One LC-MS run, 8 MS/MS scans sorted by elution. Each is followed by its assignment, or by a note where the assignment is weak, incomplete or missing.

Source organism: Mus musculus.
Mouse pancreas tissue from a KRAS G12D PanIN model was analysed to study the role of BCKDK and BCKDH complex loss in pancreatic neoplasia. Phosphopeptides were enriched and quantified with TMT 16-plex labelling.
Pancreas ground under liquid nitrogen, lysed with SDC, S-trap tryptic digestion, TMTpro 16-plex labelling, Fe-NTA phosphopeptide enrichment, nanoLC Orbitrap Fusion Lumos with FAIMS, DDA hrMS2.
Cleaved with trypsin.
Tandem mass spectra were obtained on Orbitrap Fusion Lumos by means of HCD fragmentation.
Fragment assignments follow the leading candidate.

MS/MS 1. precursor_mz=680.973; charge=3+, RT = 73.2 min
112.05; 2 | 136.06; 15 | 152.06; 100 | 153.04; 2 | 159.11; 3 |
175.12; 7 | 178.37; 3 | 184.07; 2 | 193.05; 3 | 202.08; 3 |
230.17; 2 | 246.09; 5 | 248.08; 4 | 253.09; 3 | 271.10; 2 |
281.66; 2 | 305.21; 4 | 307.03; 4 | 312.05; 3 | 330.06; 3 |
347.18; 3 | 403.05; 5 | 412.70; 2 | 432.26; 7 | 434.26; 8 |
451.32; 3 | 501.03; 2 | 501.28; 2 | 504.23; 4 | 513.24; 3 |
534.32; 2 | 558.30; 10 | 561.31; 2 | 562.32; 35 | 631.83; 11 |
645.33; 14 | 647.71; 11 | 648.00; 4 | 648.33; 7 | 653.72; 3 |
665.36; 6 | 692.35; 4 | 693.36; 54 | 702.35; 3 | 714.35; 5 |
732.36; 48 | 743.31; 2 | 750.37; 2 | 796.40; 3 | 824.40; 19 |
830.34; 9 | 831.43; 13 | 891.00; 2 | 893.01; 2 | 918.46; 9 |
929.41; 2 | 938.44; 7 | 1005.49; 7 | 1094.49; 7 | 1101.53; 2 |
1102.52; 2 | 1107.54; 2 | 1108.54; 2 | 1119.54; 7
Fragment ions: y(1) = 175.12, internal-NS-H2O = 184.07, internal-NS = 202.08, internal-MN = 246.09, intact tag = 305.21, y(4) = 432.26, b(1) = 434.26, y(5)-H3PO4 = 501.28, a(2) = 534.32, y(6)-H3PO4 = 558.30, b(2) = 562.32, y(7)-H3PO4 = 645.33, a(3) = 665.36, b(3) = 693.36, y(8)-H3PO4 = 732.36, y(7) = 743.31, a(4) = 796.40, b(4) = 824.40, y(8) = 830.34, y(9)-H3PO4 = 831.43, y(10)-H3PO4 = 918.46, y(9) = 929.41, b(5) = 938.44, y(11)-H3PO4 = 1005.49, b(7)-H2O = 1094.49, y(12)-H3PO4 = 1119.54
Possible sequences: {"[TMTpro]-EQMMNSSVSSGS[Phospho]GSLR": 0.95}
Neutral mass: 2039.897 Da
Stretches of unproven order: S10-S12, G13-L15

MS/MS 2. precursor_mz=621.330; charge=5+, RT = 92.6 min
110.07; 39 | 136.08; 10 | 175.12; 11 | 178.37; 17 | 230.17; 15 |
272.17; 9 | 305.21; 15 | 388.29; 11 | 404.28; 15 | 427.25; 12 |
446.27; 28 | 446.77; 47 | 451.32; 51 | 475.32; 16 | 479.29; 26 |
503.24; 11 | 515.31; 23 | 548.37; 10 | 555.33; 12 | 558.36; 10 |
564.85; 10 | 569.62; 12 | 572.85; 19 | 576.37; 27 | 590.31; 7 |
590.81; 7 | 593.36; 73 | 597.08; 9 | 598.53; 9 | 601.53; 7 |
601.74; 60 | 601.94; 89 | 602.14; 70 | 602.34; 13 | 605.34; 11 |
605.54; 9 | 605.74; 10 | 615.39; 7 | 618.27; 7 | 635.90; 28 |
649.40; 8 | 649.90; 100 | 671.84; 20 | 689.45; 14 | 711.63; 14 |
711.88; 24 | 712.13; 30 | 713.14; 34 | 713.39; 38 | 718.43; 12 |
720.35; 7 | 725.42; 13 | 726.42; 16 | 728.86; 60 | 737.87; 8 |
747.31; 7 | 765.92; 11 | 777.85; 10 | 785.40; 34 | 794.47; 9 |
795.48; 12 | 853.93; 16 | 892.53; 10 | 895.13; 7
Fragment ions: immonium H = 110.07, immonium Y = 136.08, y(1) = 175.12, intact tag = 305.21, b(7)(3+) = 479.29, y(4)-H3PO4 = 503.24, b(3)(2+) = 515.31, b(4)(2+) = 564.85, y(7)-H3PO4(2+) = 590.31, y(7)-H3PO4(2+) M+1 = 590.81, b(5)(2+) = 593.36, precursor-H3PO4(5+) = 601.74, precursor-H3PO4(5+) M+1 = 601.94, precursor-H3PO4(5+) M+2 = 602.14, precursor-H3PO4(5+) M+3 = 602.34, y(5)-H3PO4 = 618.27, b(6)(2+) = 649.90, y(8)-H3PO4(2+) = 671.84, b(7)(2+) = 718.43, internal-YK[TMTpro]E = 725.42, y(9)-H3PO4(2+) = 728.86, y(6)-H3PO4 = 747.31, y(9)(2+) = 777.85, y(10)-H3PO4(2+) = 785.40, y(11)-H3PO4(2+) = 853.93
Possible sequences: {"[TMTpro]-YK[TMTpro]EVGIHLNYK[TMTpro]EDS[Phospho]C[Carbamidomethyl]VR": 0.99}
Neutral mass: 3101.614 Da
Stretches of unproven order: Y1-E3, N9-V16

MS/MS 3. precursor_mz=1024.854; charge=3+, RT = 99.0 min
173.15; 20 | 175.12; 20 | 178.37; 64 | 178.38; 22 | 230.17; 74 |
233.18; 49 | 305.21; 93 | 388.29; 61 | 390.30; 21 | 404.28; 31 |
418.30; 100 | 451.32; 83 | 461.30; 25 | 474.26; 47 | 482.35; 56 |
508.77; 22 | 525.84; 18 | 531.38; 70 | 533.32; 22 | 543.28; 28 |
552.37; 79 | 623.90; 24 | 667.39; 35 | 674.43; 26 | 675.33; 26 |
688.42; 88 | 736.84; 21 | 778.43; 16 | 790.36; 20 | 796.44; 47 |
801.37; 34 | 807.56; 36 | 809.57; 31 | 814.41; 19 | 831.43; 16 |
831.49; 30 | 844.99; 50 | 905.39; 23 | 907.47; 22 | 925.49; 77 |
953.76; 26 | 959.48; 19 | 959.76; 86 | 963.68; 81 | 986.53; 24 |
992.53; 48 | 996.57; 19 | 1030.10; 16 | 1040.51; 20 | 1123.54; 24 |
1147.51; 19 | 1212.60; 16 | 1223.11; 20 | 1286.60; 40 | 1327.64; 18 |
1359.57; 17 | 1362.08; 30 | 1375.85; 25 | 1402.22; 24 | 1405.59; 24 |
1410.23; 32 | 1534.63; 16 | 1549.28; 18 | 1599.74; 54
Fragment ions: intact tag = 305.21, a(1) = 390.30, b(1) = 418.30, y(1) = 451.32, b(3)(2+) = 482.35, b(2) = 531.38, y(2) = 552.37, b(6)(2+) = 623.90, y(3) = 667.39, b(7)(2+) = 688.42, y(4)-H2O = 778.43, y(4) = 796.44, b(10)(2+) = 844.99, y(5)-H2O = 907.47, y(5) = 925.49, b(3) = 963.68, y(6) = 1040.51, y(7)-H3PO4 = 1123.54, y(8)-H3PO4 = 1286.60, b(7) = 1375.85, y(11)-H3PO4 = 1599.74
Possible sequences: {"[TMTpro]-LLK[TMTpro]PGEEPSEYT[Phospho]DEEDTK[TMTpro]": 0.98}
Neutral mass: 3071.540 Da
Stretches of unproven order: P4-E6, P8-E10, Y11-T12

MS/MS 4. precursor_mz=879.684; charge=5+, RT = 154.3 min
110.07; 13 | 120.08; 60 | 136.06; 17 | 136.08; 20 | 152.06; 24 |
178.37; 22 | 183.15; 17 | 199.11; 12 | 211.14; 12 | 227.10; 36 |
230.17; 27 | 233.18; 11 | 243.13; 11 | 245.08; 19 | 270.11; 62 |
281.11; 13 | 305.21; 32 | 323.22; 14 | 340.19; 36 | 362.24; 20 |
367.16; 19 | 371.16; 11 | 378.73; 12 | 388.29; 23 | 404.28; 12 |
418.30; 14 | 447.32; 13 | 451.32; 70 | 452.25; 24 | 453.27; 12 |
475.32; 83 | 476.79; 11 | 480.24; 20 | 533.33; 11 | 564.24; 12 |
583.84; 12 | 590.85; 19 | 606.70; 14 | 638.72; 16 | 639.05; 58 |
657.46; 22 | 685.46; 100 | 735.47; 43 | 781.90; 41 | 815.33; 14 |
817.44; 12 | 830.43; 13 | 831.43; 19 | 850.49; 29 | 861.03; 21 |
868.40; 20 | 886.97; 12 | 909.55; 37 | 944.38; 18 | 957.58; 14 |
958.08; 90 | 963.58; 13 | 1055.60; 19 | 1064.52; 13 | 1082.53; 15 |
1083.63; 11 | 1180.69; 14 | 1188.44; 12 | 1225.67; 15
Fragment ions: internal-PGD = 270.11, intact tag = 305.21, internal-PEL = 340.19, b(1) = 362.24, internal-PGDP = 367.16, internal-PTGD = 371.16, a(2) = 447.32, y(1) = 451.32, internal-PELL = 453.27, b(2) = 475.32, internal-PGDPL = 480.24, y(12)(3+) = 638.72, a(4) = 657.46, b(4) = 685.46, y(4) = 735.47, y(12)(2+) = 957.58, b(8) = 1055.60, b(10)-H3PO4 = 1225.67
Possible sequences: {"[TMTpro]-GIPLPTGDTS[Phospho]PEPELLPGDPLPPPK[TMTpro]EVINGNIK[TMTpro]": 0.75, "[TMTpro]-GIPLPTGDT[Phospho]SPEPELLPGDPLPPPK[TMTpro]EVINGNIK[TMTpro]": 0.10}
Too few site-determining ions to place the modification firmly.
Neutral mass: 4393.384 Da

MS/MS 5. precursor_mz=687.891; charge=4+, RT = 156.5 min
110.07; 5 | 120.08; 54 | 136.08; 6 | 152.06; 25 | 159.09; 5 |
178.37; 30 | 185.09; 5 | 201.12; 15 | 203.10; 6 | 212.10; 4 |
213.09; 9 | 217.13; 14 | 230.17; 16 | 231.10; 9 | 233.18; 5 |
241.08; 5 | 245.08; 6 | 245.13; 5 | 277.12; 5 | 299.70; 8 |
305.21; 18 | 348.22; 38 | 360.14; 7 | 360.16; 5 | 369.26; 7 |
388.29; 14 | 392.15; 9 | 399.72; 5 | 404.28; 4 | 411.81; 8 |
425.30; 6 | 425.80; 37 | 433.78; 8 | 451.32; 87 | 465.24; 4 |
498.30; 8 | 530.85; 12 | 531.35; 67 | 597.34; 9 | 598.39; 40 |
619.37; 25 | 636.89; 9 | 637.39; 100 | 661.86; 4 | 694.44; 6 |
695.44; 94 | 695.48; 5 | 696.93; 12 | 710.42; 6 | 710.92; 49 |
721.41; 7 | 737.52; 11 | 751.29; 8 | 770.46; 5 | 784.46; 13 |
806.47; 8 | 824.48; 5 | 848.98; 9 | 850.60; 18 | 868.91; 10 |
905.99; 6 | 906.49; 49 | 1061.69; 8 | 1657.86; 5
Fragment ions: immonium F = 120.08, internal-PD-CO = 185.09, internal-PN = 212.10, internal-PD = 213.09, internal-PF-CO = 217.13, internal-ED = 245.08, internal-PF = 245.13, internal-FE = 277.12, y(2)(2+) = 299.70, intact tag = 305.21, y(3)(2+) = 348.22, internal-PDF = 360.16, b(1)(2+) = 369.26, internal-FED = 392.15, b(2)(2+) = 425.80, y(1) = 451.32, b(4)(2+) = 531.35, y(2) = 598.39, b(6)(2+) = 637.39, y(3) = 695.44, b(7)(2+) = 710.92, b(1) = 737.52, internal-PDFFED = 751.29, b(8)(2+) = 784.46, y(4)-H2O = 806.47, y(4) = 824.48, b(9)(2+) = 848.98, b(2) = 850.60, b(10)(2+) = 906.49, b(4) = 1061.69
Possible sequences: {"[TMTpro]-K[TMTpro]IPNPDFFEDLEPFK[TMTpro]": 0.99}
Neutral mass: 2747.535 Da
Stretches of unproven order: P3-N4, P5-D6

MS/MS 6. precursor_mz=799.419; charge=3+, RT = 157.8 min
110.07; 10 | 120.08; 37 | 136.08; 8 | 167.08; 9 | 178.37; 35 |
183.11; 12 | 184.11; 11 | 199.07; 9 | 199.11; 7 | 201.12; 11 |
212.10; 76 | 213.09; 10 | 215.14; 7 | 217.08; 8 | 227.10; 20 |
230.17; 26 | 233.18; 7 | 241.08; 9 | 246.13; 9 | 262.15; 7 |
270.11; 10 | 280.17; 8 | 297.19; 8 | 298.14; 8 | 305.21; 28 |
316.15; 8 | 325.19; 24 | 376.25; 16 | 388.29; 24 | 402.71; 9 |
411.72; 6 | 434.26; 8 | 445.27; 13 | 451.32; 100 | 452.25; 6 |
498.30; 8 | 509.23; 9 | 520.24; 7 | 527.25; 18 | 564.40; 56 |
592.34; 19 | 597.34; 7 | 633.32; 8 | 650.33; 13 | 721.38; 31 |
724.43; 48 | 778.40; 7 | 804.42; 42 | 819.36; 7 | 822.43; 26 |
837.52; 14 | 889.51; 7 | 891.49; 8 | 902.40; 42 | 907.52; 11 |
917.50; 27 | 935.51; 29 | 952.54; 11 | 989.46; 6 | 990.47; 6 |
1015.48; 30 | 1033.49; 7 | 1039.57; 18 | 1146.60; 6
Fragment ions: immonium F = 120.08, internal-IS-H2O = 183.11, internal-PN-CO = 184.11, internal-IS = 201.12, internal-PN = 212.10, internal-TL = 215.14, internal-ISD-H2O = 298.14, intact tag = 305.21, internal-ISD = 316.15, internal-LPN = 325.19, b(1) = 376.25, b(2)-H3PO4 = 445.27, y(1) = 451.32, internal-PNISD = 527.25, y(2) = 564.40, b(3)-H3PO4 = 592.34, b(4)-H3PO4 = 721.38, y(3) = 724.43, b(4) = 819.36, b(5)-H3PO4 = 822.43, y(4) = 837.52, b(5)-H2O = 902.40, b(6)-H3PO4 = 935.51, y(5) = 952.54, b(6)-H2O = 1015.48, b(6) = 1033.49, y(6) = 1039.57, b(8)-H3PO4 = 1146.60
Possible sequences: {"[TMTpro]-AS[Phospho]FETLPNISDLC[Carbamidomethyl]LK[TMTpro]": 0.99}
Neutral mass: 2395.235 Da
Stretches of unproven order: S2-E4, T5-L6, P7-I9

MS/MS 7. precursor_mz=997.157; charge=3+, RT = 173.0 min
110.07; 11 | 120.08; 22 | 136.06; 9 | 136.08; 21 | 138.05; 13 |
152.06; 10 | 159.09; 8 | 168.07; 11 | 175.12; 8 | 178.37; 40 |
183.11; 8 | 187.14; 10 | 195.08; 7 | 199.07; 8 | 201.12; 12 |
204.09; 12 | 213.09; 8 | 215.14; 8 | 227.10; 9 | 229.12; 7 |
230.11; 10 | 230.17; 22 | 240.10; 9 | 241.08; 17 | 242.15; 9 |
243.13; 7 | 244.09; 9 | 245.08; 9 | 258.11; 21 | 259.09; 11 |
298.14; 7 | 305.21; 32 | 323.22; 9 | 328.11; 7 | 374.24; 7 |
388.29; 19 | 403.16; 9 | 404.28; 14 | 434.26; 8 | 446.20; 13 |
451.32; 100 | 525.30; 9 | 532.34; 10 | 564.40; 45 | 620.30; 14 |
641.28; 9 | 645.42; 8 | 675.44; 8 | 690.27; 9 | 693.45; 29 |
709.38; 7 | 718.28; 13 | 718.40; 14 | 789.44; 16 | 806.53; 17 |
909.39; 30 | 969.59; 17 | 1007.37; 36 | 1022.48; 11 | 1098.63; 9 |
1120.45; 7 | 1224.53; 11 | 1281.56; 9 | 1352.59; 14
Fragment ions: immonium Y = 136.08, internal-LS-H2O = 183.11, internal-TL-CO = 187.14, internal-LS = 201.12, internal-TL = 215.14, internal-DL = 229.12, internal-QE-CO = 230.11, internal-QE-H2O = 240.10, internal-LQ = 242.15, internal-LE = 243.13, internal-DGA = 244.09, internal-QE = 258.11, intact tag = 305.21, y(1) = 451.32, y(2) = 564.40, b(3)-H3PO4 = 620.30, y(3)-H2O = 675.44, y(3) = 693.45, b(3) = 718.28, y(4) = 806.53, b(6)-H3PO4 = 909.39, y(5) = 969.59, b(6) = 1007.37, b(7)-H3PO4 = 1022.48, y(6) = 1098.63, b(7) = 1120.45, b(9)-H3PO4 = 1224.53, b(10)-H3PO4 = 1281.56, b(11)-H3PO4 = 1352.59
Possible sequences: {"[TMTpro]-S[Phospho]MDSSDLSDGAVTLQEYLELK[TMTpro]": 0.99}
Neutral mass: 2988.449 Da
Stretches of unproven order: S1-D3, S4-D6, S8-Q15

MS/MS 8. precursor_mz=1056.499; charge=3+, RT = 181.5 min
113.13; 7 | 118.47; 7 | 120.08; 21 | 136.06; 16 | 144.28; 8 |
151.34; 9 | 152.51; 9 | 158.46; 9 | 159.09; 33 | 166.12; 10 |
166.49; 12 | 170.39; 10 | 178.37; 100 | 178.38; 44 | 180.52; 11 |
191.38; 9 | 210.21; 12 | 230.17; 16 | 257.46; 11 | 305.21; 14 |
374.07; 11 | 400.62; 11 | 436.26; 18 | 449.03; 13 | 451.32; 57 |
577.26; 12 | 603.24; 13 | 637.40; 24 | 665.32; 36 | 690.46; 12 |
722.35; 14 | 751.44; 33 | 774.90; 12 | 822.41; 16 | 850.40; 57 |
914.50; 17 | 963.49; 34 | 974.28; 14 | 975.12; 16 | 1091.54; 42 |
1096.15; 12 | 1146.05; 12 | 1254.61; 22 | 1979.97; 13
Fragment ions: immonium F = 120.08, immonium W = 159.09, intact tag = 305.21, b(1) = 436.26, y(1) = 451.32, y(2) = 637.40, b(4) = 665.32, b(5) = 722.35, y(3) = 751.44, a(6) = 822.41, b(6) = 850.40, y(4) = 914.50, b(7) = 963.49, b(8) = 1091.54, b(9) = 1254.61
Possible sequences: {"[TMTpro]-MGGDGQLQYWPFS[Phospho]SSDLYNWK[TMTpro]": 0.35, "[TMTpro]-MGGDGQLQYWPFSSS[Phospho]DLYNWK[TMTpro]": 0.30, "[TMTpro]-MGGDGQLQYWPFSS[Phospho]SDLYNWK[TMTpro]": 0.30}
Too few site-determining ions to place the modification firmly.
Neutral mass: 3166.475 Da